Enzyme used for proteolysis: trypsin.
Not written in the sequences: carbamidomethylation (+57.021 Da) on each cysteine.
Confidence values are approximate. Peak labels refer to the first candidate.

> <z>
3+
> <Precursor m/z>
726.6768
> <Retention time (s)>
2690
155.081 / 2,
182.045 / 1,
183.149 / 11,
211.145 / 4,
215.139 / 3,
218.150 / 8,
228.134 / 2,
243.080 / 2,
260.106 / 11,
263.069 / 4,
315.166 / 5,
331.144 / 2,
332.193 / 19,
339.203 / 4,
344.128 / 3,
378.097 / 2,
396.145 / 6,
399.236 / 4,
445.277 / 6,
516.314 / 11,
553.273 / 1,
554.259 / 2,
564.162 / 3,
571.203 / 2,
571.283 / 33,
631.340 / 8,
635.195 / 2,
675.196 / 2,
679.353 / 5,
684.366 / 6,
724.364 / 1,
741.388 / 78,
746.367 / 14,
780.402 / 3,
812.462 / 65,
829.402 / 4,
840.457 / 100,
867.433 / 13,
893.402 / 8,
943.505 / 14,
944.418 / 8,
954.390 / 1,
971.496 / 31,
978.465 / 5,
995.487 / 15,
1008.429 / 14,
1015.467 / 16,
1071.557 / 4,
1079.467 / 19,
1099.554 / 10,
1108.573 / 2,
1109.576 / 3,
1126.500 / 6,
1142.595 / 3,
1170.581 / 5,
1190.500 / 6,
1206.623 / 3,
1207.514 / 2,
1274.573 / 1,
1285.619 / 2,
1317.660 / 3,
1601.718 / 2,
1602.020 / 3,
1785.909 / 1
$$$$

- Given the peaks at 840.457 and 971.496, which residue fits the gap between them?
  The difference is 131.039, which corresponds to methionine (M), residue mass 131.040.

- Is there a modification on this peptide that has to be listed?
  Yes, the following: oxidation on M13.

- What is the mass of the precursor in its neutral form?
  2177.009 Da, i.e. (m/z − 1.00728) × 3.

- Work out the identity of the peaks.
  m/z 218.150: y2+
m/z 332.193: y3+
m/z 445.277: y4+
m/z 516.314: y5+
m/z 631.340: y6+
m/z 746.367: y7+
m/z 893.402: y8+
m/z 1008.429: y9+
m/z 1079.467: y10+
m/z 1207.514: y11+
m/z 399.236: b3+
m/z 571.283: b5+
m/z 684.366: b6+
m/z 741.388: b7+
m/z 840.457: b8+
m/z 971.496: b9+
m/z 1099.554: b10+
m/z 1285.619: b12+
m/z 315.166: y3-NH3+
m/z 829.402: y8-CH4SO+
m/z 1015.467: y10-CH4SO+
m/z 1190.500: y11-NH3+
m/z 1274.573: y12-CH4SO+
m/z 553.273: b5-H2O+
m/z 554.259: b5-NH3+
m/z 724.364: b7-NH3+
m/z 812.462: a8+
m/z 943.505: a9+
m/z 1071.557: a10+
m/z 228.134: internal IN
m/z 260.106: internal MQ
m/z 263.069: internal DM(ox)
m/z 331.144: internal MQA
m/z 378.097: internal DM(ox)D

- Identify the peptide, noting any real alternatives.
  RLEGDIGVMQADM(ox)DDAINAK [high, 99%]

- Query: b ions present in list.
  b3, b5, b6, b7, b8, b9, b10 and b12.